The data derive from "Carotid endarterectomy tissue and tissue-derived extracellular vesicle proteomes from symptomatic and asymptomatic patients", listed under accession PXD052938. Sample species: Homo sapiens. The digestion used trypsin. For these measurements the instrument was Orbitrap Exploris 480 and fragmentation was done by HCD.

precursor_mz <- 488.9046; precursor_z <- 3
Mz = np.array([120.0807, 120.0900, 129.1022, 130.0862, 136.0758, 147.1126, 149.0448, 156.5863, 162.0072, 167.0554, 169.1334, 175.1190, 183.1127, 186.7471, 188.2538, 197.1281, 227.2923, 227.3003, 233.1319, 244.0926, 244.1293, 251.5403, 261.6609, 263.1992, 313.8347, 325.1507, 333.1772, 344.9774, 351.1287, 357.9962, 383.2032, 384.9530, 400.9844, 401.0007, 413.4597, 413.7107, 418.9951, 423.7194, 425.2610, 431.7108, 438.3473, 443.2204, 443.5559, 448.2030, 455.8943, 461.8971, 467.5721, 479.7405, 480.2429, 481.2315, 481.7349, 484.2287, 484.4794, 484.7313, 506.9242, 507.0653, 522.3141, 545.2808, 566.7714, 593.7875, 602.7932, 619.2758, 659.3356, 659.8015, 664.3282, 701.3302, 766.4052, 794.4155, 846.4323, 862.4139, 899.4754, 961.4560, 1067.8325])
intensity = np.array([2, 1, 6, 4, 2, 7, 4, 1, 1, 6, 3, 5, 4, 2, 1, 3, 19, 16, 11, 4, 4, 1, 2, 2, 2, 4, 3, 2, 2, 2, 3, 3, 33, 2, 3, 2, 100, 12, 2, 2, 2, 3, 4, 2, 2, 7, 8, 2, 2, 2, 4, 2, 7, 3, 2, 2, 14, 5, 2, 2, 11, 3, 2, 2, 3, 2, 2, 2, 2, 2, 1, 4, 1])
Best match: M(ox)IDKN(deam)LREDGEK
Assignment confidence: 99%
Not ruled out: none found
PTMs: oxidation on M1 and deamidation on N5
Precursor error: -0.4 ppm
Cleavages seen: 8 of 11
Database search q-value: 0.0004
Source protein: Guanine nucleotide-binding protein G(i) subunit alpha-2 (GNAI2, P04899)
Position in protein: 18-29
Observed mass: 1463.692 Da
Order not fixed by the main ion series: L6-E8, G10-E11
Peak identities: y1-H2O at 129.1022, y1-NH3 at 130.0862, y1 at 147.1126, b2-CH4SO at 197.1281, a2 at 233.1319, y3 at 333.1772, y7++ at 423.7194, y4 at 448.2030, parent-CH4SO+++ at 467.5721, y8++ at 481.2315, y9++ at 545.2808, b9++ at 566.7714, y10-H2O++ at 593.7875, y10++ at 602.7932, b5 at 619.2758, y11++ at 659.3356, b11++ at 659.8015, y7 at 846.4323, y8 at 961.4560